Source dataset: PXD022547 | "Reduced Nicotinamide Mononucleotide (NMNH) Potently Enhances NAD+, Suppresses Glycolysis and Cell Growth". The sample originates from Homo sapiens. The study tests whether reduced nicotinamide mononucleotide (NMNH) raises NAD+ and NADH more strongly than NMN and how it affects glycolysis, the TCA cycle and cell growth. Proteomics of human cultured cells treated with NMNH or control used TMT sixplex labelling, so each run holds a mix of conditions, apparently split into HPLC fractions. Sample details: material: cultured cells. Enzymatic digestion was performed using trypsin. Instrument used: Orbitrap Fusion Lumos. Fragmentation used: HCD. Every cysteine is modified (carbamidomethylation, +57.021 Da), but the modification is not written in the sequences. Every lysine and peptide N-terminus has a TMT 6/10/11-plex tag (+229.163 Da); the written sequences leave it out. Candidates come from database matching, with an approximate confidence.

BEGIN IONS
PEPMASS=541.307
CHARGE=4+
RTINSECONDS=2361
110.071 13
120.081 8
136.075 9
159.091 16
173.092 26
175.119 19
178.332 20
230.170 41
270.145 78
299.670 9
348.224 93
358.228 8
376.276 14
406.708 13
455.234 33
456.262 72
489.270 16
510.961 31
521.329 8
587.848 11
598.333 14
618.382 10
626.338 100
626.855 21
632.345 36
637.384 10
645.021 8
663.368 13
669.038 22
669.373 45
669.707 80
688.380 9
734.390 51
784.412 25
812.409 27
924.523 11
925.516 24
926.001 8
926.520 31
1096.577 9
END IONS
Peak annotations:
348.224	y3++
456.262	y5++
734.390	b9++
230.170	tag ion
632.345	b4
510.961	y8+++
175.119	y1
663.368	b11+++
136.075	immonium Y
120.081	immonium F
Putative IDs:
#1 TSVDFKDTDYKR (high, 90%)
Modifications: only the fixed ones
Theoretical neutral mass: 2161.1988 Da
Intensity explained: 34%
Backbone bonds with an ion: 4 of 11
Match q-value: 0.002
From protein: Cytosolic purine 5'-nucleotidase (NT5C2, P49902)
Location: 510-521
Protein's organism: Homo sapiens
Stretches of unproven order: T1-D4, F5-D7, T8-D9, Y10-K11